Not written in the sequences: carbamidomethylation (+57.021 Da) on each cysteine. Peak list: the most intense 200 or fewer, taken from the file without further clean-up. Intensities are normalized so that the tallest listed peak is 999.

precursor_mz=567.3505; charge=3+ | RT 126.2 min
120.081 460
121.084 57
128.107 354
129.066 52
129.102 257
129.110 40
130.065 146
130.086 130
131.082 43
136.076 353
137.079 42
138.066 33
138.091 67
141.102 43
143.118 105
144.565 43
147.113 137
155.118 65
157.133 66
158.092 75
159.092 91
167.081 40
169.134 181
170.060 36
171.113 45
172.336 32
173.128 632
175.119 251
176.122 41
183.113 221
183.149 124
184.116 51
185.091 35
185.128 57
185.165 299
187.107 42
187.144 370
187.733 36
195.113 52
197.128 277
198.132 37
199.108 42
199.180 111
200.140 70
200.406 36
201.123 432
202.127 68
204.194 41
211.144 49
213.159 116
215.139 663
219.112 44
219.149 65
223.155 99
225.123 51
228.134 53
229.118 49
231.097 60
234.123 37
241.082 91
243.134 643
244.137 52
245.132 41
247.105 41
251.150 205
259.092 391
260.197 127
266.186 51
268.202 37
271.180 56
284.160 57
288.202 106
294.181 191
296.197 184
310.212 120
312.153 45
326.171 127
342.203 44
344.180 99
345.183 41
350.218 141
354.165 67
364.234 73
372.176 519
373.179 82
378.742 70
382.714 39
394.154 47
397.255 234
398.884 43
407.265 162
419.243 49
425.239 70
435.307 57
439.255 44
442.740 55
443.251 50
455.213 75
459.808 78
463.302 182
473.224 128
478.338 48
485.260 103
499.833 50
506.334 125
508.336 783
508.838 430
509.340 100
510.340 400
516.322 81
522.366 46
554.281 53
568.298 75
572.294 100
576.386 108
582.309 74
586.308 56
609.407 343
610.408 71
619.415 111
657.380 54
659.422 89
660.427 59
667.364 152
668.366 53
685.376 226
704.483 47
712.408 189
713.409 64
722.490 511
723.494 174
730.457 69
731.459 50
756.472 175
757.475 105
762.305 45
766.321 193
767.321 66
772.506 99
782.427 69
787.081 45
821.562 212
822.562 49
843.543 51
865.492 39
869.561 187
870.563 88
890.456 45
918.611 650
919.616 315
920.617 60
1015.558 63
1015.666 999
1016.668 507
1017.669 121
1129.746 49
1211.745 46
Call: VTLEELPPVLVLHLK - confident, 99%
Mods: none
Molecular formula: C81H138N18O21
Calculated mass: 1699.0284 Da
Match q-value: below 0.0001
From protein: Ubiquitin carboxyl-terminal hydrolase (usp10, A0A8C4NS74)
Organism: Dicentrarchus labrax
Neutral mass: 1699.030 Da
Assignments:
y1-H2O: 129.102
y1-NH3: 130.086
y1: 147.113
a2: 173.128
b2-H2O: 183.113
b2-H2O iso1: 184.116
b2: 201.123
b2 iso1: 202.127
y2: 260.197
int. PPV: 294.181
b3-H2O: 296.197
int. PVL: 310.212
int. TLE-H2O: 326.171
int. TLE: 344.180
int. TLE iso1: 345.183
int. VLH: 350.218
int. LEE-H2O: 354.165
int. LHL: 364.234
int. LEE: 372.176
int. LEE iso1: 373.179
y3: 397.255
int. LPPV: 407.265
b4-H2O: 425.239
b4: 443.251
y8++: 459.808
int. LVLH: 463.302
int. TLEE: 473.224
int. LEEL: 485.260
int. PPVLV: 506.334
y9++: 508.336
y9++ iso1: 508.838
y9++ iso2: 509.340
y4: 510.340
int. PVLVL: 522.366
b5-H2O: 554.281
b5: 572.294
y5: 609.407
y5 iso1: 610.408
int. PPVLVL: 619.415
a6: 657.380
int. PVLVLH: 659.422
int. PVLVLH iso1: 660.427
b6-H2O: 667.364
b6-H2O iso1: 668.366
b6: 685.376
y6: 722.490
y6 iso1: 723.494
b7: 782.427
y7: 821.562
y7 iso1: 822.562
y8: 918.611
y8 iso1: 919.616
y8 iso2: 920.617
y9: 1015.666
y9 iso1: 1016.668
y9 iso2: 1017.669

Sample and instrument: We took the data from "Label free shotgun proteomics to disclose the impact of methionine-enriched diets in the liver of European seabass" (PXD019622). The sample derives from Dicentrarchus labrax. Conditions of this sample: material: liver; time: 85 days of feeding. Proteins were digested with trypsin. The mass spectrometer used for acquisition was Q Exactive.